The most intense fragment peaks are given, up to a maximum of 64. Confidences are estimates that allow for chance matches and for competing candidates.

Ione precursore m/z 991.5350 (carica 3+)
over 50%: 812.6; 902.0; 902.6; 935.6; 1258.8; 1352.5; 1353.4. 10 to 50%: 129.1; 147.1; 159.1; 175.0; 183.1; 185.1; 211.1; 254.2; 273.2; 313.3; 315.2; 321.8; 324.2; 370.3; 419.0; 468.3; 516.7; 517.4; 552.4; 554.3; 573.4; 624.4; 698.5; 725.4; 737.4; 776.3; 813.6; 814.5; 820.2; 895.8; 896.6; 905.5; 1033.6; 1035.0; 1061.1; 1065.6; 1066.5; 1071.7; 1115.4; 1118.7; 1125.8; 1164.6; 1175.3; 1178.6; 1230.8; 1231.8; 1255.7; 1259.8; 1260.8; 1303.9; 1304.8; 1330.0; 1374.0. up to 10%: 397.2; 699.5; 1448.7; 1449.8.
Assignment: KVSPVIIDNTNLQAWEMKPYVALSQK (90%)
Molecular formula: C135H218N34O39S
Error: -0.3 ppm
Matched intensity: 24%
Cleavages seen: 9 of 25
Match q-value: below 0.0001
Species: Mus musculus
Measured neutral mass: 2971.583 Da
Stretches of unproven order: K1-S3, P4-V5, N9-Q13, A14-M17, P19-Q25
Peak identities: 129.1: y1-H2O; 147.1: y1; 159.1: W immonium; 211.1: b2-NH3; 315.2: b3; 517.4: y9++; 624.4: b6; 737.4: b7; 776.3: y13++; 905.5: y8; 1033.6: y9; 1035.0: b18++; 1061.1: y18++; 1118.7: y19++; 1164.6: y10 or b20++; 1175.3: y20++; 1231.8: y21++; 1330.0: y23++

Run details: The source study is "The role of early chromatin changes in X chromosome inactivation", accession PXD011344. Sample organism: Mus musculus. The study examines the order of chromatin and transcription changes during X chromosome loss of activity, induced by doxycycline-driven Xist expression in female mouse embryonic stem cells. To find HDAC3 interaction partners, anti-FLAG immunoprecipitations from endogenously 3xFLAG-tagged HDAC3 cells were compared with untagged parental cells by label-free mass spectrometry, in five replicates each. Conditions of this sample: strain: TX1072 female embryonic stem cell line or derived clone; material: embryonic stem cell nuclear extract; extract: anti-FLAG immunoprecipitation, on-bead digest. enzyme=trypsin. The instrument in this experiment was Orbitrap Fusion; ions were fragmented by HCD. The fragment scans are low resolution (about ±0.5 m/z).